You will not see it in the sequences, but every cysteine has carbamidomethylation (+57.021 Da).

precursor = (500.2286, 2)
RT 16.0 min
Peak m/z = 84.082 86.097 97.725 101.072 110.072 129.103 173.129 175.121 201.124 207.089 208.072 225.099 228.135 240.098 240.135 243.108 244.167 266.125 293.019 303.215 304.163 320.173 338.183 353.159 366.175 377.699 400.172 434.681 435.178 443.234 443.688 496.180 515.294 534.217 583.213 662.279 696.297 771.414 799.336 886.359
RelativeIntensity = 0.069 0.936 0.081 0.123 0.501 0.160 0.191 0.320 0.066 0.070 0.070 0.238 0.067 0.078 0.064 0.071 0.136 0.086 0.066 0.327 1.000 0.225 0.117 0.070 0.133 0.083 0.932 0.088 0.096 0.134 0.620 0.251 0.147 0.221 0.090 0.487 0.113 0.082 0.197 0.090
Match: ISHQDDER (confidence 99%)
Calculated monoisotopic mass: 998.4417 Da; Share of listed intensity explained: 78%; Source protein: Carbamoyl phosphate synthase large chain (carB, P63739); Order not shown by the fragments: none
Peak identities:
* 304.16 = y2
* 86.10 = imm. L/I
* 400.17 = y6²⁺
* 443.69 = y7²⁺
* 110.07 = imm. H
* 662.28 = y5
* 175.12 = y1
* 496.18 = internal HQDD
* 225.10 = internal SH
* 320.17 = b3-H2O
* 534.22 = y4
* 799.34 = y6
* 173.13 = a2
* 101.07 = imm. Q
* 338.18 = b3
* 696.30 = b6
* 435.18 = y7-NH3²⁺
* 434.68 = y7-H2O²⁺
* 266.13 = internal HQ
* 207.09 = internal SH-H2O
* 353.16 = internal SHQ
* 201.12 = b2

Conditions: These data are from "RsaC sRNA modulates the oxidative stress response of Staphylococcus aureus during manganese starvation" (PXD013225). Source organism: Staphylococcus aureus. Digested with trypsin.